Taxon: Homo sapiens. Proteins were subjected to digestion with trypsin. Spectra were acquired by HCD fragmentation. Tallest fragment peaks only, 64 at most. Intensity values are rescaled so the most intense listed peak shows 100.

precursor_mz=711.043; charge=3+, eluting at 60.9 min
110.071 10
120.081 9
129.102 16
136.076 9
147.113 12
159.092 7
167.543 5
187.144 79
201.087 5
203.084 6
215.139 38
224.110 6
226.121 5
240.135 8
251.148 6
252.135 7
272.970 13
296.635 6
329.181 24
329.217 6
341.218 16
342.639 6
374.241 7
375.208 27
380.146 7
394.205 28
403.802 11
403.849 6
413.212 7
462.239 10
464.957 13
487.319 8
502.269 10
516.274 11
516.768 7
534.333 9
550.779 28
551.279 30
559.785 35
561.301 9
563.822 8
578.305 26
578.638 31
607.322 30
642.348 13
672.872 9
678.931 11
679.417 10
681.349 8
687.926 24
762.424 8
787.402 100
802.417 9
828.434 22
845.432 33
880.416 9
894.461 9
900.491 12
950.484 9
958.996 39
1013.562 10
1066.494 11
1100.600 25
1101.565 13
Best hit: TLNISHDLHSLLPEVSPMK 0.99
Modified residues: none | Molecular formula: C94H155N25O29S | Matched intensity: 62% | Taxon: Homo sapiens | Precursor neutral mass: 2130.107 Da
Fragment assignments: 787.402 y7; 187.144 a2; 958.996 y17++; 215.139 b2; 559.785 b10++; 845.432 y15++; 551.279 b10-NH3++; 607.322 b11-H2O++; 394.205 y7++; 550.779 b10-H2O++; 375.208 y3; 1100.600 y10; 329.181 b3; 341.218 LNI internal; 129.102 y1-H2O; 900.491 y8; 147.113 y1; 516.274 b9++; 1013.562 y9; 110.071 immonium H; 462.239 y4; 672.872 b12++; 894.461 b8; 561.301 y5; 950.484 y17-NH3++